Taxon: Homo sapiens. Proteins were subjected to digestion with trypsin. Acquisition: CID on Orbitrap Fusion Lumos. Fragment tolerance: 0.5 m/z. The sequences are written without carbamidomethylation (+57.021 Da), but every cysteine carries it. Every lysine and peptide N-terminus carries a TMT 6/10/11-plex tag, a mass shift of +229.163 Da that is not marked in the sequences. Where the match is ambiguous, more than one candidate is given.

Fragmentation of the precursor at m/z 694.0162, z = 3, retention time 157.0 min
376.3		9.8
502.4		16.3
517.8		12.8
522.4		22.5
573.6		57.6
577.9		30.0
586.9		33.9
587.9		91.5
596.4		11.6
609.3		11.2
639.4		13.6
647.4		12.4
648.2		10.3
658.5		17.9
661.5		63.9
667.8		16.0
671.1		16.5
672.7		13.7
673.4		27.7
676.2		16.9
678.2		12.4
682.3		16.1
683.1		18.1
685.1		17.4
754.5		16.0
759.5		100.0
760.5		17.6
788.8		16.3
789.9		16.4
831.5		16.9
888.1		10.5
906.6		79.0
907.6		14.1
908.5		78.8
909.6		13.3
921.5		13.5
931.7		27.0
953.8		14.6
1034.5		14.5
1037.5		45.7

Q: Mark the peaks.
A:
502.4,y4
522.4,y8^2+
586.9,y9^2+
587.9,b8^2+
609.3,b3
661.5,b9^2+
754.5,b10^2+
759.5,y6
760.5,y6 isotope
789.9,b11^2+
831.5,b12-H2O^2+
888.1,b13-H2O^2+
906.6,y7
907.6,y7 isotope
908.5,b6
909.6,b6 isotope
953.8,b14^2+
1037.5,b7

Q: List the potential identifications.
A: DTYSPDEHFWATLIR (confidence 0.99)

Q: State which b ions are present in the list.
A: b3, b6, b7, b8, b9, b10, b11 and b14.

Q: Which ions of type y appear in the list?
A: y4, y6, y7, y8 and y9.

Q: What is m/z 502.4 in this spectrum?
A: m/z 502.4, ion y4, the last 4 residues (TLIR), charge 1+.

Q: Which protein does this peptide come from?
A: Beta-1,3-galactosyl-O-glycosyl-glycoprotein beta-1,6-N-acetylglucosaminyltransferase 4 (GCNT4, Q9P109), residues 330 to 344.